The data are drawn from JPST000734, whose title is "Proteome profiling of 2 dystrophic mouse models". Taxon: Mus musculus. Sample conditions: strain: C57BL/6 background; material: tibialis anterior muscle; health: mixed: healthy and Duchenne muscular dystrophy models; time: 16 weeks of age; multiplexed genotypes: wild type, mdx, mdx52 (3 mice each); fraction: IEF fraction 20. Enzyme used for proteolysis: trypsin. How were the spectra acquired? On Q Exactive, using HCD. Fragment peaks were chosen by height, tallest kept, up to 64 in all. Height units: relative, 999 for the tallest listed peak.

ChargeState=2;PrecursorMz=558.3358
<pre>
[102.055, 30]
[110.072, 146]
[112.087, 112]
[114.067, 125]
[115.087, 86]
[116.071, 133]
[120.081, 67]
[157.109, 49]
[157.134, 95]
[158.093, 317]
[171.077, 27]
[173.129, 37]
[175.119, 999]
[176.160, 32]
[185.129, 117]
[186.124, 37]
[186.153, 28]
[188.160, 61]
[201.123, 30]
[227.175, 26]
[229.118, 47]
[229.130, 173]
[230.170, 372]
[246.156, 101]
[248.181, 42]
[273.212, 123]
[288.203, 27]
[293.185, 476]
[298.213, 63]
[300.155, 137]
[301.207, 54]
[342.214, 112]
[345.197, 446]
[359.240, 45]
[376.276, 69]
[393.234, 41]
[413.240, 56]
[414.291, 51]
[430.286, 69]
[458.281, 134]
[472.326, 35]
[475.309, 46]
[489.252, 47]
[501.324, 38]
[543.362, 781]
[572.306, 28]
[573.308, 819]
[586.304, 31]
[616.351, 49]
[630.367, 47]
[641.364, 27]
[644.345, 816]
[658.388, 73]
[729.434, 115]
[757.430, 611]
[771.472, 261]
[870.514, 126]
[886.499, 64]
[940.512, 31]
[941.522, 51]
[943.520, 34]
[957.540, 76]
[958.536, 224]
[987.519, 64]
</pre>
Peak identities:
* 175.119 = y(1)
* 573.308 = b(3)
* 644.345 = b(4)
* 543.362 = y(5)
* 757.430 = b(5)
* 345.197 = b(1)
* 230.170 = intact tag
* 158.093 = y(1)-NH3
* 771.472 = y(7)
* 229.130 = y(2)-NH3
* 300.155 = int(IDA)
* 458.281 = b(2)
* 870.514 = b(6)
* 185.129 = int(AL)
* 729.434 = a(5)
* 112.087 = Imm-R-NH3
* 342.214 = y(3)-NH3
* 246.156 = y(2)
* 157.134 = int(AL-CO)
* 658.388 = y(6)
* 430.286 = a(2)
* 298.213 = int(ALL)
* 413.240 = int(IDAL)
* 616.351 = a(4)
* 157.109 = y(1)-H2O
* 229.118 = int(ID)
* 359.240 = y(3)
* 472.326 = y(4)
* 201.123 = int(ID-CO)
* 641.364 = y(6)-NH3
* 227.175 = int(LL)
Peptide candidates: {"[+229.1629]-DIDALLAR": "almost certain"}
Modified residues: a TMT 6/10/11-plex tag on the N-terminus | Formula: C46[13C]4H87N12[15N]O15 | Precursor error: +1.9 ppm | Bond coverage: 7 of 7 | From protein: Guanine nucleotide-binding protein subunit alpha-12 (Gna12, P27600) | Position in protein: 40-47 | Organism: Mus musculus | Observed mass: 1114.657 Da | Order not shown by the fragments: none